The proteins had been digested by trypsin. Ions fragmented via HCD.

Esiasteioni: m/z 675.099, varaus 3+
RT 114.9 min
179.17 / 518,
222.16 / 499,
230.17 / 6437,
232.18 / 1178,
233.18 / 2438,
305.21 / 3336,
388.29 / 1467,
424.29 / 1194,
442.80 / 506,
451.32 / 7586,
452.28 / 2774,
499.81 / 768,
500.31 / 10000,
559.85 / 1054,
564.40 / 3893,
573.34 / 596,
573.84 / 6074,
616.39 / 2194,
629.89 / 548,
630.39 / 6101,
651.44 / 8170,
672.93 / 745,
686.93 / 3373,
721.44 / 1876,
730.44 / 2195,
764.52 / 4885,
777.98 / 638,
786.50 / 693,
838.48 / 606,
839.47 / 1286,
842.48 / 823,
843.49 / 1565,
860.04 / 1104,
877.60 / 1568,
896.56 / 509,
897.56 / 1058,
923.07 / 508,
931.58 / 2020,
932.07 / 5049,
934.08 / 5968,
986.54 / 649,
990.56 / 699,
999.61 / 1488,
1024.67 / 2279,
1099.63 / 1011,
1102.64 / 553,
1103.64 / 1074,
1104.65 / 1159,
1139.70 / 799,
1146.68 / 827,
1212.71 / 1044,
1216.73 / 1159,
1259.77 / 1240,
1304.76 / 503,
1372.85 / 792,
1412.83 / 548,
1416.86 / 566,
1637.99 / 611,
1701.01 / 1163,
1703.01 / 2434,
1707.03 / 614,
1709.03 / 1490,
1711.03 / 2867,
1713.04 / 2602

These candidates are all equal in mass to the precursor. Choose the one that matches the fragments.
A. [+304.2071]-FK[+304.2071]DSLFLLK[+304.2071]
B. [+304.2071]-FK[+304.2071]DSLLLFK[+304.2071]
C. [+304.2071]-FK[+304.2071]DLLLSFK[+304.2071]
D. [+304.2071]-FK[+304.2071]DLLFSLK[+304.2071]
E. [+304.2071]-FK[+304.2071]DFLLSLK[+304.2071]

Choice E ([+304.2071]-FK[+304.2071]DFLLSLK[+304.2071]). Looking at matched b and y ions, we get 10 for A, 8 for B, 8 for C, 13 for D and 19 for E.

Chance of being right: 99%
Ion assignments:
* 500.31 = b3^2+
* 651.44 = y3
* 451.32 = y1
* 630.39 = b5^2+
* 573.84 = b4^2+
* 764.52 = y4
* 564.40 = y2
* 686.93 = b6^2+
* 305.21 = whole tag
* 452.28 = b1
* 1024.67 = y6
* 730.44 = b7^2+
* 721.44 = b7-H2O^2+
* 877.60 = y5
* 999.61 = b3
* 1259.77 = b5
* 424.29 = a1
* 1146.68 = b4
* 1139.70 = y7
* 1372.85 = b6
* 786.50 = y8^2+
* 777.98 = b8-H2O^2+
* 442.80 = b2^2+